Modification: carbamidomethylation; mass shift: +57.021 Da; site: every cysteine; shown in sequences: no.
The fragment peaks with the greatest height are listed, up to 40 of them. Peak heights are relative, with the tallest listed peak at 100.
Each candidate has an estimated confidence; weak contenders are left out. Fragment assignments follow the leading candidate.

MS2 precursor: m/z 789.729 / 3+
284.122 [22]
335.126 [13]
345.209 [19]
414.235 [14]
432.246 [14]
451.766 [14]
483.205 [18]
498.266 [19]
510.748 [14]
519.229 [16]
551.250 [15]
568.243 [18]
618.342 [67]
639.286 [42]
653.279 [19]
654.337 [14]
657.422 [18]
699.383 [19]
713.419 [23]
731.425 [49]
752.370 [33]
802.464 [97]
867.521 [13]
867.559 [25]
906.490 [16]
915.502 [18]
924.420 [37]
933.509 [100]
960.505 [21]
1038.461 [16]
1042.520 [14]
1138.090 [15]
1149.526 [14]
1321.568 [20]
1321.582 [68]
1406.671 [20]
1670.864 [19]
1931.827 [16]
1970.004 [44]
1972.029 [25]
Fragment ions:
- y9, 933.509
- y8, 802.464
- b13, 1321.582
- y6, 618.342
- y7, 731.425
- y19, 1970.004
- int. PGFHEA, 639.286
- y7-H2O, 713.419
- b3, 284.122
- y3, 345.209
- y9-H2O, 915.502
- b9^2+, 483.205
- y4-H2O, 414.235
- b11, 1149.526
- y20^2+, 1042.520
- y4, 432.246
ID: [+26.0157]-EGANPGFHEAIGDIMALSVSTPK (0.85) or something else (0.15)
Modifications: an acetaldehyde adduct on the N-terminus
Theoretical neutral mass: 2366.1576 Da
Intensity explained: 58%
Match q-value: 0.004
Protein's organism: Mus musculus
Residues the ladder does not order: E1-A3, P5-E9, A10-I11, G12-D13, S18-V19, T21-K23

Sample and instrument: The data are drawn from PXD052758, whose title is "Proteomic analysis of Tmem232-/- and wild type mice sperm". The sample was taken from Mus musculus. Experimental condition: material: sperm from caudal epididymis; time: 8 weeks old; multiplexed genotypes: Tmem232 knockout and wild type. Digest: trypsin. Run on timsTOF Pro. Fragment m/z values are singly charged equivalents where a charge could be assigned, and as recorded otherwise.